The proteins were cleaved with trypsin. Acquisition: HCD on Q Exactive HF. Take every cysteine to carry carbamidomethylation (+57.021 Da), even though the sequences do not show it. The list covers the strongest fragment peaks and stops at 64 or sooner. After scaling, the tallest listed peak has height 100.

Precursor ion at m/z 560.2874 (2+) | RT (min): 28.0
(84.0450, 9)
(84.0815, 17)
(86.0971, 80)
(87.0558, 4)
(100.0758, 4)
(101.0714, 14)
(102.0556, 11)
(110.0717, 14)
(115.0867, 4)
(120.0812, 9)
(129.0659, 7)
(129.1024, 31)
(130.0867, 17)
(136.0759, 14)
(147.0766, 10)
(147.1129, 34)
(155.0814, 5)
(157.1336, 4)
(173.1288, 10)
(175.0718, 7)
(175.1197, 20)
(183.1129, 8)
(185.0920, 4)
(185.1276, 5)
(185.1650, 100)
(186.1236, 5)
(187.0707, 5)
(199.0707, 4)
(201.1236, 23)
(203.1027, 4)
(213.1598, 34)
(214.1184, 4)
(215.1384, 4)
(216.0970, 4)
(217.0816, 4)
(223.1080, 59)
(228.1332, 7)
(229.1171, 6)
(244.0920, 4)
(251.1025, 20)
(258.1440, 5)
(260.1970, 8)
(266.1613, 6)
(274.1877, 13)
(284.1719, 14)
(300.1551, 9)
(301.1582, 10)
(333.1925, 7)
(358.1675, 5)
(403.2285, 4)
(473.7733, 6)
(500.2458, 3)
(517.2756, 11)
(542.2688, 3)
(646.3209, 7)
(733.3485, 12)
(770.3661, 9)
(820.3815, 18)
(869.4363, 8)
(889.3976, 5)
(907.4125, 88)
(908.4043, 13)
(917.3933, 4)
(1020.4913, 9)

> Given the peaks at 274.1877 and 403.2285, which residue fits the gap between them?
The peaks are 129.0408 apart, matching glutamate (E) with residue mass 129.0426.

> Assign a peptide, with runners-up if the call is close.
VLSSSENEVR
Probability correct: 0.99
Runners-up: nothing close

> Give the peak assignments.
{"a2": 185.1650, "y8": 907.4125, "immonium L/I": 86.0971, "b2": 213.1598, "internal LS": 201.1236, "y1": 175.1197, "y7": 820.3815, "y2": 274.1877, "y6": 733.3485, "immonium E": 102.0556, "y4": 517.2756, "internal SS-CO": 147.0766, "internal LS-CO": 173.1288, "y9": 1020.4913, "immonium E-H2O": 84.0450, "internal LS-H2O": 183.1129, "internal SS": 175.0718, "y5": 646.3209, "internal EV": 229.1171, "y8-H2O": 889.3976, "y6-H2O++": 358.1675, "y3": 403.2285, "internal SE": 217.0816, "immonium N": 87.0558, "internal SE-H2O": 199.0707, "internal EN": 244.0920, "internal EN-CO": 216.0970, "y4-NH3": 500.2458}

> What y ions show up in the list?
y1, y2, y3, y4, y5, y6, y7, y8 and y9.

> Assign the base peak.
m/z 185.1650 is labelled a2, which refers to the first 2 residues (VL), charge 1+, minus CO.